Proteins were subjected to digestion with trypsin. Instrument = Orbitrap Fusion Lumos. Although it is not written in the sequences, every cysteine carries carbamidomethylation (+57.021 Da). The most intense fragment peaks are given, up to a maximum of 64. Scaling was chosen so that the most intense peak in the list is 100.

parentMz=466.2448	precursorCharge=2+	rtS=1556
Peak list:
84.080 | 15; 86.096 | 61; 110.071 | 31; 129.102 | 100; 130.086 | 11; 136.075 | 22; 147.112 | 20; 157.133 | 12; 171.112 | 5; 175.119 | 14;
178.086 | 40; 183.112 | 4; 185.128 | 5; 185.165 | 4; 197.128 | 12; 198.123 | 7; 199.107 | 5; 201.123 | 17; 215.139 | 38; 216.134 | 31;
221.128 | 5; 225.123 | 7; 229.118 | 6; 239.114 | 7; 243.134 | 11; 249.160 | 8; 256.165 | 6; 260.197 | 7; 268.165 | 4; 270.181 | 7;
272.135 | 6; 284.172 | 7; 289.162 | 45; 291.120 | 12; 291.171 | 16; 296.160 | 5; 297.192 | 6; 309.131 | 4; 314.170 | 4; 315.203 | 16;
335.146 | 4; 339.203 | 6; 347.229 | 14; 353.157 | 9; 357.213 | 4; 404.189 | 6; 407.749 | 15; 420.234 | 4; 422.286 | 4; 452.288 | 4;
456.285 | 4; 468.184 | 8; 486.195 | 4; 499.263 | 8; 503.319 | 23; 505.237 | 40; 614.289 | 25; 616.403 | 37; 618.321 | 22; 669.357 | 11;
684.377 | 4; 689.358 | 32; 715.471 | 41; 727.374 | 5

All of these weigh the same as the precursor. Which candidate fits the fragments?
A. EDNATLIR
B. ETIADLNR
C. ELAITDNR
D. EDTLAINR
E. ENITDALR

Select C (ELAITDNR). b and y ions that find a matching peak: 1 for A, 2 for B, 8 for C, 2 for D and 1 for E.

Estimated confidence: 0.99
Labelled peaks:
| m/z | ion |
|---|---|
| 86.096 | immonium L/I |
| 175.119 | y1 |
| 215.139 | a2 |
| 225.123 | b2-H2O |
| 243.134 | b2 |
| 272.135 | y2-NH3 |
| 289.162 | y2 |
| 296.160 | b3-H2O |
| 314.170 | b3 |
| 404.189 | y3 |
| 505.237 | y4 |
| 618.321 | y5 |
| 689.358 | y6 |
Further peaks fit a co-eluting peptide: SKVIGVSLK, charge 2, m/z 465.80; its peaks: y1 147.112, b2 216.134, y2 260.197, b3 315.203, y3 347.229, y5 503.319, y6 616.403, y7 715.471